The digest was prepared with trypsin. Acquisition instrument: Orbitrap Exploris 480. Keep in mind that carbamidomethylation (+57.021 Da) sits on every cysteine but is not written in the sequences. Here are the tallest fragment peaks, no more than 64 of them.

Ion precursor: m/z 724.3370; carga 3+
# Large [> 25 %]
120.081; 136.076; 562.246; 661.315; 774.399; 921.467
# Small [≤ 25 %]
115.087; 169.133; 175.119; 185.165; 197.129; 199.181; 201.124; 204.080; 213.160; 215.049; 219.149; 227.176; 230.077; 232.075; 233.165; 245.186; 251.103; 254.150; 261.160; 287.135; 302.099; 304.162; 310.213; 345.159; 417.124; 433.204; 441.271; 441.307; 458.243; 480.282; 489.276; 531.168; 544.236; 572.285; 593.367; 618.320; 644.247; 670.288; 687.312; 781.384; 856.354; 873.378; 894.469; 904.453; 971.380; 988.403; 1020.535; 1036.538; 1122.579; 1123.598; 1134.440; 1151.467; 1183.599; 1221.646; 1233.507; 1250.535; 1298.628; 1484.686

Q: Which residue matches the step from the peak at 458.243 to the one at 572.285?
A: The spacing comes out at 114.042. That corresponds to asparagine (N), residue mass 114.043.

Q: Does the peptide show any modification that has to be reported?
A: Negative.

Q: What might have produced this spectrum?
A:
1. ACILNDGEDYVFLVEEER (near certain, 99%)

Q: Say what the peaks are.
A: 175.119: y1, 304.162: y2, 433.204: y3, 562.246: y4, 661.315: y5, 774.399: y6, 921.467: y7, 1020.535: y8, 1183.599: y9, 1298.628: y10, 1484.686: y12, 232.075: b2, 345.159: b3, 458.243: b4, 572.285: b5, 687.312: b6, 873.378: b8, 988.403: b9, 1151.467: b10, 1250.535: b11, 287.135: y2-NH3, 544.236: y4-H2O, 670.288: b6-NH3, 856.354: b8-NH3, 971.380: b9-NH3, 1134.440: b10-NH3, 1233.507: b11-NH3, 204.080: a2, 185.165: internal LV-CO, 199.181: internal IL-CO, 213.160: internal LV, 227.176: internal IL, 230.077: internal ND, 233.165: internal FL-CO, 261.160: internal FL, 302.099: internal DGE, 417.124: internal DGED, 120.081: imm. F, 136.076: imm. Y